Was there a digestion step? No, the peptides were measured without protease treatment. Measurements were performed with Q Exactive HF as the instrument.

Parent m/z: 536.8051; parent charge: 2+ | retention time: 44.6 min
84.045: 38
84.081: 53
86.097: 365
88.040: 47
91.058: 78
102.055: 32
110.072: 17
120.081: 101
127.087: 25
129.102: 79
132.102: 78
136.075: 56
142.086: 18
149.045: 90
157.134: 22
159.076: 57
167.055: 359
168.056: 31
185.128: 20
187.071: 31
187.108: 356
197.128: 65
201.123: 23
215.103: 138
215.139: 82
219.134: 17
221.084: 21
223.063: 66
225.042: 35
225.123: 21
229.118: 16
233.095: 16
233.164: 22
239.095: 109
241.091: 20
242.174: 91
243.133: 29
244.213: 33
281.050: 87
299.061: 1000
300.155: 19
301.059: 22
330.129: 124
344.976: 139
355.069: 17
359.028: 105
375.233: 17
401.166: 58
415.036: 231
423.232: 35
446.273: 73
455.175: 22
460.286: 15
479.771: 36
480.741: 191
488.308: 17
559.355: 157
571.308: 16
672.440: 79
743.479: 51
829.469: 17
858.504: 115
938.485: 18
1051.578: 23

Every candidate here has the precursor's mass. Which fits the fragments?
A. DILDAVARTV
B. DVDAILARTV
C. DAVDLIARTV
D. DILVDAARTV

B, that is, DVDAILARTV. Matched b and y ions per candidate: 4 for A, 10 for B, 7 for C and 4 for D.

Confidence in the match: almost certain, 99%
Fragment matches: {"86.097": "imm(L/I)", "187.108": "a2", "559.355": "y5", "215.103": "b2", "330.129": "b3", "858.504": "y8", "672.440": "y6", "446.273": "y4", "401.166": "b4", "743.479": "y7", "88.040": "a1", "201.123": "y2-H2O", "300.155": "internal DAI", "938.485": "b9-NH3", "219.134": "y2", "375.233": "y3"}